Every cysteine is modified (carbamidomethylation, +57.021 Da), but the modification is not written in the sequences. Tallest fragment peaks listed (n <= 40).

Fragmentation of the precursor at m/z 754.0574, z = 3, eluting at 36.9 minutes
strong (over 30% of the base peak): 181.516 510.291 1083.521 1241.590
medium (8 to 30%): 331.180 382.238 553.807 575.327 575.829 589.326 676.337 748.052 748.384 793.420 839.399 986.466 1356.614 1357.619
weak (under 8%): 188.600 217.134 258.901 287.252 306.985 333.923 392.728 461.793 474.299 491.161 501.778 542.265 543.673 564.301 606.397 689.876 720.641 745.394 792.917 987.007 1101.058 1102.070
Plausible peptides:
* RRPGNPLLDSAPFYGQTTNR (90%)
Molecular formula: C98H154N32O30 | Theoretical neutral mass: 2259.1509 Da | Matched intensity: 62% | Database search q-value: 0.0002 | Source protein: Uncharacterized protein (CHLRE_17g724400v5, A8J6L0) | Precursor neutral mass: 2259.150 Da | Order taken from the database: R1-L8, G15-R20
Fragment ions: 331.180: b6-NH3²⁺, 501.778: b9-NH3²⁺, 510.291: b9²⁺, 542.265: y9²⁺, 553.807: b10²⁺, 564.301: b5-NH3, 589.326: b11²⁺, 676.337: y6, 748.052: p-H2O³⁺, 748.384: p-NH3³⁺, 792.917: b14²⁺, 793.420: b14²⁺ 13C, 839.399: y7, 986.466: y8, 1083.521: y9, 1241.590: y11, 1356.614: y12, 1357.619: y12 13C

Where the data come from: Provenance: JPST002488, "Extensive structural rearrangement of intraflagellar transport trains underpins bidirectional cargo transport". The sample originates from Chlamydomonas reinhardtii. Conditions of this sample: strain: CC-4422 (dhc1b-3, mt+); genotype: dhc1b-3 temperature-sensitive dynein-2 heavy chain mutant; material: cilia; treatment: 34 °C for 10 hours, in situ DSSO cross-linking; medium: Tris-acetate-phosphate (TAP); extract: DSSO cross-linked peptides, size exclusion chromatography fraction; fraction: SEC C4. enzyme=trypsin. Acquired on Orbitrap Eclipse.